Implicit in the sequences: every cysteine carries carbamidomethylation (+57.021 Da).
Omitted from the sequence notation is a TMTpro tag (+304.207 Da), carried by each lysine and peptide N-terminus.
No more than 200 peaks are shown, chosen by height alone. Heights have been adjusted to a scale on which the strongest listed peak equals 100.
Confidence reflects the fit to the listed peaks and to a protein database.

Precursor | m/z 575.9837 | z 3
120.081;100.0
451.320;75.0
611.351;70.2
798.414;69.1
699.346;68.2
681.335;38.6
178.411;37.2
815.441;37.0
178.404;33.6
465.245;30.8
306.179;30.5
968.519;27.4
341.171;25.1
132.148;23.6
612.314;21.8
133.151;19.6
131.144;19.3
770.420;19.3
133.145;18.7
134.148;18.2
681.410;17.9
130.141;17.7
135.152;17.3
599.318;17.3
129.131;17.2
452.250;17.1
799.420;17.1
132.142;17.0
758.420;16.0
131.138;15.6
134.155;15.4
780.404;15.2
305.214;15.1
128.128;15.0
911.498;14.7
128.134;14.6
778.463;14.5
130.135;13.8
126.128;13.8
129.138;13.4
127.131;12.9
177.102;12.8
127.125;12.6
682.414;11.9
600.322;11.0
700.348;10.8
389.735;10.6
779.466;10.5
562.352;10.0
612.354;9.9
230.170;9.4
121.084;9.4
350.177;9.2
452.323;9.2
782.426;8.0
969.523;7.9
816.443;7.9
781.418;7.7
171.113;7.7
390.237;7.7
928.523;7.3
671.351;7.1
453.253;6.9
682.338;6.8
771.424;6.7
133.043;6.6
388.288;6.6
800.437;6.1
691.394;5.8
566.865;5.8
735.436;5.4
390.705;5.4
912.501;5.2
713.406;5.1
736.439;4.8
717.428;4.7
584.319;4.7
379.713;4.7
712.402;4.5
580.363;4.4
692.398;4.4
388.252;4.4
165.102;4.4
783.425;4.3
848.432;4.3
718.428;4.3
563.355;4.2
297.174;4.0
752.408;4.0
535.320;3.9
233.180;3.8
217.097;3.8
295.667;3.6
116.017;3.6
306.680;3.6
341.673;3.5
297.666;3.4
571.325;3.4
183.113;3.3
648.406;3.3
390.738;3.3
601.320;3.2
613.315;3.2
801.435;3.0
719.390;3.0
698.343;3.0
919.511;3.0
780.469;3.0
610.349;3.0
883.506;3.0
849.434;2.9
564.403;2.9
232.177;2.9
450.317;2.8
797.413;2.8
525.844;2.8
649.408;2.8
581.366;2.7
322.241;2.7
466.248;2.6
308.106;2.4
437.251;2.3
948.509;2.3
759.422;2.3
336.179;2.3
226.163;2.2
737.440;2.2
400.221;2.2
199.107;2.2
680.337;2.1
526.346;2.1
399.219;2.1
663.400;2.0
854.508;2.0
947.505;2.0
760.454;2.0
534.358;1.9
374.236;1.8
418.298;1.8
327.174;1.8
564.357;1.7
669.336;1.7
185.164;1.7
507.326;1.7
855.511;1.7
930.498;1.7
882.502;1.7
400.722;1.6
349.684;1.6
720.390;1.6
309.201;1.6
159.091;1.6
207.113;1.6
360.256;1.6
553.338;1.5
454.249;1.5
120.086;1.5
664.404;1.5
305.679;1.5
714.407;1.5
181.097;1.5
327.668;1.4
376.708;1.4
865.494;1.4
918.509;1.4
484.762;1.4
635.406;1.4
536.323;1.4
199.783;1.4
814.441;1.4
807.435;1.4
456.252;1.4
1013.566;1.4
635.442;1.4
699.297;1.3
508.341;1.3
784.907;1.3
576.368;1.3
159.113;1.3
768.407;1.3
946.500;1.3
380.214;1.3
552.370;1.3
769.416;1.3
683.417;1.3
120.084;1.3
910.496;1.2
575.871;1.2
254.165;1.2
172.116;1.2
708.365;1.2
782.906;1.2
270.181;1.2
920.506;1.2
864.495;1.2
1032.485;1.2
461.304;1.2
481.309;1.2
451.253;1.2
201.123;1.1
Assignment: CFSVLGFCK
Estimated probability: 99%
Mods: only the fixed ones
Protein: X-ray repair cross-complementing protein 5 (XRCC5, P13010)
Residues: 339-347
Matched peaks: 120.081: immonium F; 121.084: immonium F iso1; 126.128: tag reporter; 127.125: tag reporter; 127.131: tag reporter; 128.128: tag reporter; 128.134: tag reporter; 129.131: tag reporter; 129.138: tag reporter; 130.135: tag reporter; 130.141: tag reporter; 131.138: tag reporter; 131.144: tag reporter; 132.142: tag reporter; 132.148: tag reporter; 133.043: immonium C(cam); 133.145: tag reporter; 133.151: tag reporter; 134.148: tag reporter; 134.155: tag reporter; 135.152: tag reporter; 171.113: internal-LG; 172.116: internal-LG iso1; 226.163: y1^2+; 270.181: internal-VLG; 297.666: y2-NH3^2+; 305.214: intact tag; 306.179: y2^2+; 306.680: y2^2+ iso1; 308.106: internal-FC; 379.713: y3^2+; 380.214: y3^2+ iso1; 437.251: a1; 451.320: y1; 452.323: y1 iso1; 456.252: y5-NH3^2+; 465.245: b1; 466.248: b1 iso1; 584.319: a2; 611.351: y2; 612.314: b2; 612.354: y2 iso1; 613.315: b2 iso1; 671.351: a3; 681.335: b3-H2O; 682.338: b3-H2O iso1; 699.346: b3; 700.348: b3 iso1; 758.420: y3; 759.422: y3 iso1; 770.420: a4; 771.424: a4 iso1; 780.404: b4-H2O; 798.414: b4; 799.420: b4 iso1; 815.441: y4; 816.443: y4 iso1; 883.506: a5; 911.498: b5; 912.501: b5 iso1; 928.523: y5; 968.519: b6; 969.523: b6 iso1

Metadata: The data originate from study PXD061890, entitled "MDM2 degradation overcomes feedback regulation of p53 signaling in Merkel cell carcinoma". This sample is of Homo sapiens origin. The sample was digested using trypsin. The peptide ions were fragmented by HCD; the mass spectrometer was Orbitrap Fusion Lumos.